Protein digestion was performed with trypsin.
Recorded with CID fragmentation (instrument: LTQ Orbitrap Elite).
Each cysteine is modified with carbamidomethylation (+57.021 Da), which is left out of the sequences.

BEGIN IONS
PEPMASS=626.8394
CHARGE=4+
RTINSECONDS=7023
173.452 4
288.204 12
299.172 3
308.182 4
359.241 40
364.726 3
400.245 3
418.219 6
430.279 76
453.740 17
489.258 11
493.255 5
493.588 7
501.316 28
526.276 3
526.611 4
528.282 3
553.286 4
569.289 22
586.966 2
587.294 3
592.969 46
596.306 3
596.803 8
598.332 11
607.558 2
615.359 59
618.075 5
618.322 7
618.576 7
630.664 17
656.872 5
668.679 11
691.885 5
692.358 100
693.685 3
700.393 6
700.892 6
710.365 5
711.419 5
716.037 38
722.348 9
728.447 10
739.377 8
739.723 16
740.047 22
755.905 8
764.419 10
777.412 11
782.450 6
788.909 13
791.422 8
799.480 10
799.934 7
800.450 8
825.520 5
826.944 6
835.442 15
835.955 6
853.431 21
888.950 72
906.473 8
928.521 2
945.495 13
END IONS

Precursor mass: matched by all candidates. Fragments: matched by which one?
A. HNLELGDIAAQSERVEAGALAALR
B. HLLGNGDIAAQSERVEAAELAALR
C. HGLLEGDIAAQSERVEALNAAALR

C, namely HGLLEGDIAAQSERVEALNAAALR. Looking at matched b and y ions, we get 7 for A, 7 for B and 38 for C.

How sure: 99%
Identified fragments: b20+++ at 692.36, y4 at 430.28, b17++ at 888.95, y6 at 615.36, b17+++ at 592.97, y3 at 359.24, b21+++ at 716.04, y5 at 501.32, b16+++ at 569.29, b16++ at 853.43, b18+++ at 630.66, b9++ at 453.74, b22+++ at 739.72, b8 at 835.44, b18++ at 945.50, b15++ at 788.91, y2 at 288.20, b10++ at 489.26, b19+++ at 668.68, y6-NH3 at 598.33, b23+++ at 777.41, y8 at 799.48, y7 at 728.45, y14++ at 764.42, b7 at 722.35, b12++ at 596.80, b14++ at 739.38, y15-NH3++ at 791.42, y14-NH3++ at 755.91, b9 at 906.47, b14+++ M+1 at 493.59, y15++ at 799.93, y13++ M+1 at 700.89, y8-NH3 at 782.45, y16-NH3++ at 826.94, y13++ at 700.39, b8++ at 418.22, b14+++ at 493.26, y7-NH3 at 711.42, y12++ at 656.87, b15+++ M+1 at 526.61, y6++ at 308.18, b11++ at 553.29, y7++ at 364.73, y8++ at 400.25, int ALN at 299.17, b15+++ at 526.28, y9 at 928.52